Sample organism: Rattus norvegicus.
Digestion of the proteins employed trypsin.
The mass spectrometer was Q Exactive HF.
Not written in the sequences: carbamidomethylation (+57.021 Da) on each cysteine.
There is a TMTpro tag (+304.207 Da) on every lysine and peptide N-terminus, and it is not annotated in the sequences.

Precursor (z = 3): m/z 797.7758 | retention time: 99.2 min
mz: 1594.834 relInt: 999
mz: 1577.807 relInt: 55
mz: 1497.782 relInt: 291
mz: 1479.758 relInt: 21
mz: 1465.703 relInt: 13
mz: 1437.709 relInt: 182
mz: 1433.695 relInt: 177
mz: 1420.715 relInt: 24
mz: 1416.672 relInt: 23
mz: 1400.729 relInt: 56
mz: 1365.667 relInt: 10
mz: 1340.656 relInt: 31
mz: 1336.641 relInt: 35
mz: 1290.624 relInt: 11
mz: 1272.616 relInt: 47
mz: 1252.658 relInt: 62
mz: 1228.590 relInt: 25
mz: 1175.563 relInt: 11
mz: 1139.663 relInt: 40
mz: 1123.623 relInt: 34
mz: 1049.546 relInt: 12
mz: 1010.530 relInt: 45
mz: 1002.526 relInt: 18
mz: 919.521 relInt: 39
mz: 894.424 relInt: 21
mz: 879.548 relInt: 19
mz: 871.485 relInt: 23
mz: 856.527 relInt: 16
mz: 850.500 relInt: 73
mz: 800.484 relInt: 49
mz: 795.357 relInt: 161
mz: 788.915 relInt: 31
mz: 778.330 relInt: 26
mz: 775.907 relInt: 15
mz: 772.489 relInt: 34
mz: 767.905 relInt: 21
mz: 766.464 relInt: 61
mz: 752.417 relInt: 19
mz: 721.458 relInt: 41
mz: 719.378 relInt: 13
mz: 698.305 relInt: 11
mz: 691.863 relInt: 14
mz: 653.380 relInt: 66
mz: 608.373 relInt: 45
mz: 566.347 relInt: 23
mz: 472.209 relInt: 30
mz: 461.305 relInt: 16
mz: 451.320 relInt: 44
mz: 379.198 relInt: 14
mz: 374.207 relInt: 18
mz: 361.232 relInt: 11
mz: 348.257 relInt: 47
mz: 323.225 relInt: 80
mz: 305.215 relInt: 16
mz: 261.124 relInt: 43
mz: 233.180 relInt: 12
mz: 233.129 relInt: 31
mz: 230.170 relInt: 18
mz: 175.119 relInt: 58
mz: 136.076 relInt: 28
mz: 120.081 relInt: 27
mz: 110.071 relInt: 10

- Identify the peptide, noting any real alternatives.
  GVFLECLEPYILSDK
Confidence: confident

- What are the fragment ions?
  451.320: y1 +K
566.347: y2 +D
653.380: y3 +S
766.464: y4 +L
879.548: y5 +I
1139.663: y7 +PY
461.305: b2 +GV
608.373: b3 +F
721.458: b4 +L
850.500: b5 +E
1010.530: b6 +C
1123.623: b7 +L
1252.658: b8 +E
120.081: immonium F
136.076: immonium Y
305.215: tag ion

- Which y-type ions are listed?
  y1, y2, y3, y4, y5 and y7.

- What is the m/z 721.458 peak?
  m/z 721.458 corresponds to b4, i.e. the first 4 residues (GVFL), charge 1+.

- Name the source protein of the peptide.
  VPS8 subunit of CORVET complex (Vps8, A0A8I5XWN5), residues 611 to 625; number of other genes with the same peptide: 1.

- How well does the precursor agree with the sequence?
  theoretical_mz=797.7757; error=+0.1 ppm.